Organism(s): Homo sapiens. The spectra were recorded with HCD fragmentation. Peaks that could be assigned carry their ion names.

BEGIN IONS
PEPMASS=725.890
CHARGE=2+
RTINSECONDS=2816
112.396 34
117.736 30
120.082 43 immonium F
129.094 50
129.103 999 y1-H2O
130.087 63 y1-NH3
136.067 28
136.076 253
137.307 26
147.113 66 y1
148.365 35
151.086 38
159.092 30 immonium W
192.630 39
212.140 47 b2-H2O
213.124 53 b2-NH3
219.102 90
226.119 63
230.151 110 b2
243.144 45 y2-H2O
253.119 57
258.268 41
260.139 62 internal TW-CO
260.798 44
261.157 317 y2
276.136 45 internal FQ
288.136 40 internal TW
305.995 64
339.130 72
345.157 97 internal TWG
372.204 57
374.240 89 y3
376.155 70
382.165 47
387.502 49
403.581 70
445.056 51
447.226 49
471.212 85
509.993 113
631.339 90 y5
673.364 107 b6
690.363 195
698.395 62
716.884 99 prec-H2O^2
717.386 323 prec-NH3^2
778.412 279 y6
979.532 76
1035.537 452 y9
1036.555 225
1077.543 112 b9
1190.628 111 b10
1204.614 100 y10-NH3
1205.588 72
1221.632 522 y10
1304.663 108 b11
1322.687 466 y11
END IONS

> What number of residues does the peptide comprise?
Residue count: 12.

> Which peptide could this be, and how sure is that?
KTWGTVFQELNK 0.99

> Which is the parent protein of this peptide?
Tryptophan 5-hydroxylase 1 (TPH1, P17752), residues 172 to 183.

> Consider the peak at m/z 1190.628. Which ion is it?
The peak at m/z 1190.628 is the ion b10, which here means the first 10 residues (KTWGTVFQEL), charge 1+.

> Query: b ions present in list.
b2, b6, b9, b10 and b11.

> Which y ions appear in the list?
y1, y2, y3, y5, y6, y9, y10 and y11.